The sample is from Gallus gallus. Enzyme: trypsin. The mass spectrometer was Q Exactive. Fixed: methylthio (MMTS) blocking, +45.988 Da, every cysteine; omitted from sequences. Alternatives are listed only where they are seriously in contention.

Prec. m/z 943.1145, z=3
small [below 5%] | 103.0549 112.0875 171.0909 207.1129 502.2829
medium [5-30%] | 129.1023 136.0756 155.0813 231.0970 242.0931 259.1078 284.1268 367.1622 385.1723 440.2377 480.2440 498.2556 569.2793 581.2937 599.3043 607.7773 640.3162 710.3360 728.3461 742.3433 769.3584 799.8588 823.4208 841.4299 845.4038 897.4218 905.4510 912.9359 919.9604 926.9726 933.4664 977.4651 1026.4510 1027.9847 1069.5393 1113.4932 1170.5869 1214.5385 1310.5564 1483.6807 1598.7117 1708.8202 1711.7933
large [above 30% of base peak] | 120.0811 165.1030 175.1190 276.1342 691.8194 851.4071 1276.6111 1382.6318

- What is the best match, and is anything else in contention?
  FQPGETLTEILDTPATSEQEAEHQR - confident

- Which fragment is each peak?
  y_1+ (175.12) | y_3+ (440.24) | y_4+ (569.28) | y_5+ (640.32) | y_6+ (769.36) | y_7+ (897.42) | y_8+ (1026.45) | y_9+ (1113.49) | y_10+ (1214.54) | y_10++ (607.78) | y_12+ (1382.63) | y_12++ (691.82) | y_13+ (1483.68) | y_13++ (742.34) | y_14+ (1598.71) | y_14++ (799.86) | y_15+ (1711.79) | y_16++ (912.94) | y_17++ (977.47) | y_18++ (1027.98) | y_23++ (1276.61) | y_23+++ (851.41) | b_2+ (276.13) | b_2-NH3+ (259.11) | int. PG (155.08) | int. ET (231.10) | int. PGE (284.13) | int. PGET (385.17) | int. PGETL (498.26) | int. PGETLT (599.30) | R-NH3 immonium (112.09) | F immonium (120.08)